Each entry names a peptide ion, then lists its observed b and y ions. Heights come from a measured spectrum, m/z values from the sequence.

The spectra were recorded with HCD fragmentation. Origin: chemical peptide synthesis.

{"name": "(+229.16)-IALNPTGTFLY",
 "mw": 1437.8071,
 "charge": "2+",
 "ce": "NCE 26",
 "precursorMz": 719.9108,
 "mz": [182.081, 295.165, 343.254, 414.291, 442.234, 527.375, 600.303, 641.418, 798.403, 839.519, 896.540, 997.588, 1144.656, 1257.740],
 "intensity": [6, 34, 3, 3, 4, 13, 1, 100, 12, 29, 21, 66, 63, 4],
 "annotation": ["y(1)", "y(2)", "b(1)", "b(2)", "y(3)", "b(3)", "y(5)", "b(4)", "y(7)", "b(6)", "b(7)", "b(8)", "b(9)", "b(10)"]}

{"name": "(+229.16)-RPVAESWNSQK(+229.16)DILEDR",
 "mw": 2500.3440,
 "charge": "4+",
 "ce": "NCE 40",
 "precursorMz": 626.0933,
 "mz": [175.119, 193.639, 242.166, 290.146, 291.700, 327.218, 386.271, 391.740, 419.188, 435.256, 528.295, 532.273, 559.324, 581.330, 582.393, 585.317, 619.672, 623.354, 628.833, 645.357, 653.430, 657.367, 666.870, 692.862, 723.891, 738.076, 760.384, 776.418, 816.931, 860.447, 869.504, 924.968, 929.005, 1055.583, 1058.547, 1169.626],
 "intensity": [100, 6, 1, 60, 4, 6, 18, 27, 10, 21, 15, 16, 6, 5, 3, 25, 42, 4, 9, 36, 3, 4, 11, 3, 13, 2, 14, 6, 4, 5, 10, 1, 4, 3, 2, 2],
 "annotation": ["y(1)", "b(1) 2+", "b(2) 2+", "y(2)", "b(3) 2+", "b(4) 2+", "b(1)", "b(5) 2+", "y(3)", "b(6) 2+", "b(7) 2+", "y(4)", "y(7) 2+", "b(11) 3+", "b(3)", "b(8) 2+", "b(12) 3+", "y(8) 2+", "b(9) 2+", "y(5)", "b(4)", "b(13) 3+", "y(9) 2+", "b(10) 2+", "y(10) 2+", "b(15) 3+", "y(6)", "b(16) 3+", "y(11) 2+", "y(12) 2+", "b(6)", "y(13) 2+", "b(12) 2+", "b(7)", "y(16) 2+", "b(8)"]}

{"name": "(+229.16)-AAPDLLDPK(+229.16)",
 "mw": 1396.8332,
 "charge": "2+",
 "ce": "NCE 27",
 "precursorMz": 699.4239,
 "mz": [301.207, 372.244, 376.276, 473.328, 584.324, 588.355, 697.408, 810.492, 814.524, 925.519, 1026.603],
 "intensity": [6, 16, 1, 100, 8, 2, 1, 1, 3, 29, 3],
 "annotation": ["b(1)", "b(2)", "y(1)", "y(2)", "b(4)", "y(3)", "b(5)", "b(6)", "y(5)", "b(7)", "y(7)"]}

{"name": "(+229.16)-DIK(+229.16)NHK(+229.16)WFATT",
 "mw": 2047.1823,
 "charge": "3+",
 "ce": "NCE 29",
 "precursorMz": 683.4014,
 "mz": [120.066, 221.113, 345.197, 408.273, 458.281, 465.295, 533.824, 560.311, 712.453, 795.961, 805.493, 852.503, 914.545, 929.582, 982.556, 1119.615, 1233.658],
 "intensity": [12, 15, 100, 30, 12, 45, 67, 9, 45, 9, 9, 48, 12, 6, 15, 6, 6],
 "annotation": ["y(1)", "y(2)", "b(1)", "b(3) 2+", "b(2)", "b(4) 2+", "b(5) 2+", "y(7) 2+", "b(6) 2+", "y(9) 2+", "b(7) 2+", "y(10) 2+", "b(9) 2+", "b(4)", "y(6)", "y(7)", "y(8)"]}

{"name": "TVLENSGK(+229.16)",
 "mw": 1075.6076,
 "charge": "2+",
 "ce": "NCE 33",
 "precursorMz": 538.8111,
 "mz": [201.123, 314.207, 376.276, 433.297, 438.753, 520.329, 634.372, 763.415, 876.499],
 "intensity": [94, 15, 19, 65, 4, 64, 100, 64, 41],
 "annotation": ["b(2)", "b(3)", "y(1)", "y(2)", "y(6) 2+", "y(3)", "y(4)", "y(5)", "y(6)"]}

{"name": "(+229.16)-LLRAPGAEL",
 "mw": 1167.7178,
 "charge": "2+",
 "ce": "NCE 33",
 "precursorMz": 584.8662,
 "mz": [261.145, 342.242, 343.254, 390.768, 419.279, 454.798, 456.338, 486.256, 519.319, 557.293, 612.439, 683.477, 713.394, 826.478, 908.588, 1037.630],
 "intensity": [5, 12, 16, 3, 9, 11, 7, 30, 100, 9, 11, 8, 5, 14, 6, 3],
 "annotation": ["y(2)", "b(4) 2+", "b(1)", "b(5) 2+", "b(6) 2+", "b(7) 2+", "b(2)", "y(5)", "b(8) 2+", "y(6)", "b(3)", "b(4)", "y(7)", "y(8)", "b(7)", "b(8)"]}

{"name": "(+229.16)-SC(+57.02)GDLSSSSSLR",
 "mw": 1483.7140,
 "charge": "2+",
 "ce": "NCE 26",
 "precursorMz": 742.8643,
 "mz": [175.119, 288.203, 317.202, 375.235, 462.267, 477.233, 549.299, 636.331, 649.281, 723.363, 762.365, 836.447, 849.397, 936.429, 951.474, 1008.496, 1023.461, 1110.494, 1168.526, 1197.526, 1310.610],
 "intensity": [34, 3, 16, 3, 2, 8, 2, 4, 100, 9, 10, 88, 11, 6, 2, 10, 7, 7, 15, 11, 19],
 "annotation": ["y(1)", "y(2)", "b(1)", "y(3)", "y(4)", "b(2)", "y(5)", "y(6)", "b(4)", "y(7)", "b(5)", "y(8)", "b(6)", "b(7)", "y(9)", "y(10)", "b(8)", "b(9)", "y(11)", "b(10)", "b(11)"]}

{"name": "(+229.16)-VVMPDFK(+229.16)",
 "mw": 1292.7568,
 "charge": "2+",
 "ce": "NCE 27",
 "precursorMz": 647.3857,
 "mz": [329.239, 368.216, 376.276, 428.307, 433.736, 523.344, 559.348, 638.371, 735.424, 771.427, 866.464, 918.496, 965.533],
 "intensity": [88, 4, 13, 67, 1, 100, 62, 10, 36, 28, 13, 1, 17],
 "annotation": ["b(1)", "y(4) 2+", "y(1)", "b(2)", "y(5) 2+", "y(2)", "b(3)", "y(3)", "y(4)", "b(5)", "y(5)", "b(6)", "y(6)"]}

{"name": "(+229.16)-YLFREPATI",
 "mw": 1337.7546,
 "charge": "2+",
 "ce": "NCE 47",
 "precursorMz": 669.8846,
 "mz": [132.102, 233.150, 393.234, 401.239, 405.247, 469.768, 506.318, 518.295, 530.282, 553.813, 604.337, 653.386, 686.383, 833.452, 946.536],
 "intensity": [13, 19, 95, 14, 26, 4, 100, 8, 2, 2, 1, 42, 5, 9, 4],
 "annotation": ["y(1)", "y(2)", "b(1)", "y(4)", "b(4) 2+", "b(5) 2+", "b(2)", "b(6) 2+", "y(5)", "b(7) 2+", "b(8) 2+", "b(3)", "y(6)", "y(7)", "y(8)"]}

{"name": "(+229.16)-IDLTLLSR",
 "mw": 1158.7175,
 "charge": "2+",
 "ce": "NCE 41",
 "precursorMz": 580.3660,
 "mz": [175.119, 262.151, 343.254, 375.235, 458.281, 488.319, 589.367, 672.413, 702.451, 785.497, 817.478, 898.581],
 "intensity": [78, 15, 21, 10, 82, 9, 16, 100, 87, 61, 39, 17],
 "annotation": ["y(1)", "y(2)", "b(1)", "y(3)", "b(2)", "y(4)", "y(5)", "b(4)", "y(6)", "b(5)", "y(7)", "b(6)"]}

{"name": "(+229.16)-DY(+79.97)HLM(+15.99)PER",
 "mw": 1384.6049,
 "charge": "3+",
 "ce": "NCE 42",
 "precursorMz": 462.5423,
 "mz": [175.119, 201.111, 304.162, 345.197, 363.147, 401.214, 419.689, 493.206, 548.250, 588.227, 606.254, 661.334, 725.286, 838.370],
 "intensity": [95, 5, 9, 100, 93, 97, 7, 2, 7, 42, 2, 2, 40, 2],
 "annotation": ["y(1)", "y(3) 2+", "y(2)", "b(1)", "b(3) 2+", "y(3)", "b(4) 2+", "b(5) 2+", "y(4)", "b(2)", "b(7) 2+", "y(5)", "b(3)", "b(4)"]}

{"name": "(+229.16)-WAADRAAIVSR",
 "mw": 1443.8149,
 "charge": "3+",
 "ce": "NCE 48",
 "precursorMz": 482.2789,
 "mz": [175.119, 262.151, 361.219, 386.743, 415.230, 416.250, 450.748, 474.303, 486.267, 487.287, 515.294, 542.809, 545.341, 558.324, 616.378, 673.351, 829.452, 900.489],
 "intensity": [100, 21, 24, 6, 35, 61, 10, 19, 10, 63, 2, 1, 22, 24, 25, 40, 1, 8],
 "annotation": ["y(1)", "y(2)", "y(3)", "y(7) 2+", "b(5) 2+", "b(1)", "b(6) 2+", "y(4)", "b(7) 2+", "b(2)", "y(10) 2+", "b(8) 2+", "y(5)", "b(3)", "y(6)", "b(4)", "b(5)", "b(6)"]}

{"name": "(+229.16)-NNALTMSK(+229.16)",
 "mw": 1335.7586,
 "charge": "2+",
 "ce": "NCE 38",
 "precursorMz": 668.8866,
 "mz": [344.213, 376.276, 458.256, 463.308, 529.293, 594.348, 642.377, 695.396, 743.425, 808.480, 874.465, 879.517, 961.497, 993.560],
 "intensity": [69, 51, 68, 64, 100, 51, 67, 74, 41, 36, 18, 18, 11, 19],
 "annotation": ["b(1)", "y(1)", "b(2)", "y(2)", "b(3)", "y(3)", "b(4)", "y(4)", "b(5)", "y(5)", "b(6)", "y(6)", "b(7)", "y(7)"]}

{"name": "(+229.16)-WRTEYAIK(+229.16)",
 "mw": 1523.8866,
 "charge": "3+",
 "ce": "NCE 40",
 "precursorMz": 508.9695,
 "mz": [245.184, 286.679, 337.203, 376.276, 401.724, 416.250, 483.256, 489.360, 518.774, 555.329, 560.397, 572.351, 575.316, 673.398, 723.460, 802.441, 852.503, 953.551, 965.504, 1036.541, 1149.625],
 "intensity": [2, 12, 3, 100, 30, 13, 13, 57, 20, 22, 46, 2, 6, 2, 23, 11, 6, 9, 10, 16, 5],
 "annotation": ["y(2) 2+", "b(2) 2+", "b(3) 2+", "y(1)", "b(4) 2+", "b(1)", "b(5) 2+", "y(2)", "b(6) 2+", "y(7) 2+", "y(3)", "b(2)", "b(7) 2+", "b(3)", "y(4)", "b(4)", "y(5)", "y(6)", "b(5)", "b(6)", "b(7)"]}